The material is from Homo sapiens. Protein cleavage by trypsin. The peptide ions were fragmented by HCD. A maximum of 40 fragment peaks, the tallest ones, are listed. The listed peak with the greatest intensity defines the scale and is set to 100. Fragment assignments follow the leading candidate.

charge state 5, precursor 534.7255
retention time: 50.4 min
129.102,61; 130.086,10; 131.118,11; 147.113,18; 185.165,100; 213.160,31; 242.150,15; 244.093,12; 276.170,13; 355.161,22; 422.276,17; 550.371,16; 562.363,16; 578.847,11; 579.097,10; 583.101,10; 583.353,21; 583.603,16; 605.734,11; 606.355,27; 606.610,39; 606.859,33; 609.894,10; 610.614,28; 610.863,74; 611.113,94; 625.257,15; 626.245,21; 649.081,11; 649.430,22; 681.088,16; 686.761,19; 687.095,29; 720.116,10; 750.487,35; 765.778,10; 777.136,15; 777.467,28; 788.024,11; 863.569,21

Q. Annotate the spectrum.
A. {"147.11": "y1 +K", "422.28": "y3 +FK", "550.37": "y4 +K", "750.49": "y6 +TV", "863.57": "y7 +L", "609.89": "y10++ +LEI", "605.73": "y15+++", "686.76": "y17+++ +NE", "777.14": "y20+++ +GDV", "213.16": "b2 +VL", "129.10": "y1-H2O", "130.09": "y1-NH3", "185.17": "a2", "687.10": "y17+++ 13C", "777.47": "y20+++ 13C"}

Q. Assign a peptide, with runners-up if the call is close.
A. VLQGDVNEIQKVKLEILTVKFKK
Confidence in the match: 99%